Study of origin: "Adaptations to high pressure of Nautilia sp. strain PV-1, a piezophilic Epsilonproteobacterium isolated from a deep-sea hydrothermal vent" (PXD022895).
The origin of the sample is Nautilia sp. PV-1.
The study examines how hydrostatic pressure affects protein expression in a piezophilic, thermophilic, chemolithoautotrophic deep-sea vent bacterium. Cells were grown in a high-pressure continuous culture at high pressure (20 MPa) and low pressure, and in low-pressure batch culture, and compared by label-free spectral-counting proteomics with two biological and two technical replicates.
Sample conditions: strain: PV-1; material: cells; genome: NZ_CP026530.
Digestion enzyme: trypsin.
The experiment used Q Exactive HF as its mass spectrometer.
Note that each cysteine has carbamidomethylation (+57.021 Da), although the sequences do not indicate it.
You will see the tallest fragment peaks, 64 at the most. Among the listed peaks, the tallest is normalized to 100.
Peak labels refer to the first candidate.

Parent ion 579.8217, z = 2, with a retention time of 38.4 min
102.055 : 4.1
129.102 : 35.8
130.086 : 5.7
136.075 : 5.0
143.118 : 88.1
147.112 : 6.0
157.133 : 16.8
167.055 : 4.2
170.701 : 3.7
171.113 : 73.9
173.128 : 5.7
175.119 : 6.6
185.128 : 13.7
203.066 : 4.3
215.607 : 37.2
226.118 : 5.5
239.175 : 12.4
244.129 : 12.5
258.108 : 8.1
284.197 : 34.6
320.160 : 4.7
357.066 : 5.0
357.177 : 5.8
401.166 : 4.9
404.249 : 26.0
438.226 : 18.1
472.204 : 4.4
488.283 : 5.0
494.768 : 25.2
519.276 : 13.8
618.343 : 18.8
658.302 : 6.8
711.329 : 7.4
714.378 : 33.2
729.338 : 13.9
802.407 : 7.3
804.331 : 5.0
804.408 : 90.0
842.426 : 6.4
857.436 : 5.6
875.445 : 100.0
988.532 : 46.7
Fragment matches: 147.112 is y1, 404.249 is y3, 519.276 is y4, 618.343 is y5, 804.408 is y7, 875.445 is y8, 438.226 is y8 2+, 988.532 is y9, 494.768 is y9 2+, 171.113 is b2, 284.197 is b3, 129.102 is y1-H2O, 130.086 is y1-NH3, 857.436 is y8-H2O, 143.118 is a2, 157.133 is int IA-CO, 185.128 is int IA, 244.129 is int DK, 258.108 is int AGE, 357.177 is int AGEV, 401.166 is int GEVD, 102.055 is immonium E
Proposed sequence: AVIAGEVDKEK (0.99)
Mods: none | Elemental formula: C50H87N13O18 | Intensity explained: 78% | Bonds covered: 7 of 10